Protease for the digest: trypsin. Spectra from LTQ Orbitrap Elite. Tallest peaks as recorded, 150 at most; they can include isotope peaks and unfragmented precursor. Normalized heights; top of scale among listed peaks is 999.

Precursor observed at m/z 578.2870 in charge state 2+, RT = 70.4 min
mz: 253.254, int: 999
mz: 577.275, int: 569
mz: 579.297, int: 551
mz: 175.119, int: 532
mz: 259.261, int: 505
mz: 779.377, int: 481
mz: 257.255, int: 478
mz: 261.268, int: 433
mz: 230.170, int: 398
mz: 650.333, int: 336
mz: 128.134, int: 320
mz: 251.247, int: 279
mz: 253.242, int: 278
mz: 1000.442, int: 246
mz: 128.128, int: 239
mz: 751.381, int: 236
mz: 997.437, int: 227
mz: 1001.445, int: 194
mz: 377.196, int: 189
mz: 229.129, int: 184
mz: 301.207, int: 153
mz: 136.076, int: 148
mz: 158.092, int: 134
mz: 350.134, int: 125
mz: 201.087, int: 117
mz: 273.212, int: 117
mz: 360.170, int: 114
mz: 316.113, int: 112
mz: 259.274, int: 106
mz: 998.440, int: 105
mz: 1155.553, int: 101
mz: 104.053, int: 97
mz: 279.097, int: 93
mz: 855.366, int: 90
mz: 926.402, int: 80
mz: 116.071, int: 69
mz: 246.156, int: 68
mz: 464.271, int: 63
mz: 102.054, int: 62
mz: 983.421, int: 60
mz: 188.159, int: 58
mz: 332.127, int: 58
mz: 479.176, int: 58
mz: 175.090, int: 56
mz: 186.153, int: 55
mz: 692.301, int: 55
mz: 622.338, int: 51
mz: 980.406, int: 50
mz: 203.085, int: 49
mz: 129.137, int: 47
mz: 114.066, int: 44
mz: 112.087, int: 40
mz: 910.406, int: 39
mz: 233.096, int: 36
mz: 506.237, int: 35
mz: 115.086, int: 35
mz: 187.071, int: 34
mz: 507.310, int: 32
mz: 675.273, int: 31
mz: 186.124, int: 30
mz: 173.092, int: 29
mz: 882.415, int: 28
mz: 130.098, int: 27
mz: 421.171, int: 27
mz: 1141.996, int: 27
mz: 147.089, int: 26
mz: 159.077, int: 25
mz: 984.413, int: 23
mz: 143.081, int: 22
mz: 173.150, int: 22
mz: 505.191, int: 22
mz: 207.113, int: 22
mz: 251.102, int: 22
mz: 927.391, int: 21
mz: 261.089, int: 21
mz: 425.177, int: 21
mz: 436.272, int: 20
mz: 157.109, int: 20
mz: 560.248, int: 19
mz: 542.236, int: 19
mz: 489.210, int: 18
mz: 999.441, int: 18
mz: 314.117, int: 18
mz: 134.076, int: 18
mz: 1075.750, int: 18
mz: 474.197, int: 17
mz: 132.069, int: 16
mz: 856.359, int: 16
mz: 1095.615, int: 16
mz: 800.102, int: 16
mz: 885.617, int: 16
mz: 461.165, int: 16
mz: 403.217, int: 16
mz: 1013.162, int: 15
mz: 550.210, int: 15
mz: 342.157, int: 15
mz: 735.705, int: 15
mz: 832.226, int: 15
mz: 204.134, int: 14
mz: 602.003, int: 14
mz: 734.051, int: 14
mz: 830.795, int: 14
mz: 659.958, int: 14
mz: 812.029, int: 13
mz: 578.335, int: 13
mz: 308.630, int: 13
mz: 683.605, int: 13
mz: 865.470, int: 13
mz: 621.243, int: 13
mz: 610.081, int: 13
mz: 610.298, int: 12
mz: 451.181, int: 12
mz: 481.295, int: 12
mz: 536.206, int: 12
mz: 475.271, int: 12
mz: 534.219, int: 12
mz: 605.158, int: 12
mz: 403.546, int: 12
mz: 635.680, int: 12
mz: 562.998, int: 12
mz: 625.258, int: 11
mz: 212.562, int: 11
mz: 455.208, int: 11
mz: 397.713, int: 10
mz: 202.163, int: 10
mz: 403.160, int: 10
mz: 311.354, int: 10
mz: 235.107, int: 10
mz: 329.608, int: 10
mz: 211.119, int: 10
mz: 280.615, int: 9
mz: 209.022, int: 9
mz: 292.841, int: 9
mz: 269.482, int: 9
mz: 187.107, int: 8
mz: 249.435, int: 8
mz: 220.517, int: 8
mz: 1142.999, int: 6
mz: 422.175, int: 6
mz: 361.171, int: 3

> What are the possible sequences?
  (tmt)-AYDAEMAR (prob. 0.99)

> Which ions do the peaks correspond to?
y1	175.119
y2	246.156
y3	377.196
y4	506.237
y6	692.301
y7	855.366
b1	301.207
b2	464.271
b4	650.333
b5	779.377
y1-H2O	157.109
y1-NH3	158.092
y2-NH3	229.129
y3-NH3	360.170
y4-NH3	489.210
y5-NH3	560.248
y6-NH3	675.273
a1	273.212
a2	436.272
a4	622.338
a5	751.381
int(AEM-H2O)	314.117
int(DAE)	316.113
int(AEM)	332.127
int(YDA)	350.134
int(YDAE)	479.176
imm E	102.054
imm M	104.053
imm R-NH3	112.087
imm Y	136.076
whole tag	230.170
tag reporter	128.128
tag reporter	128.134
tag reporter	129.137
y3-NH3 13C	361.171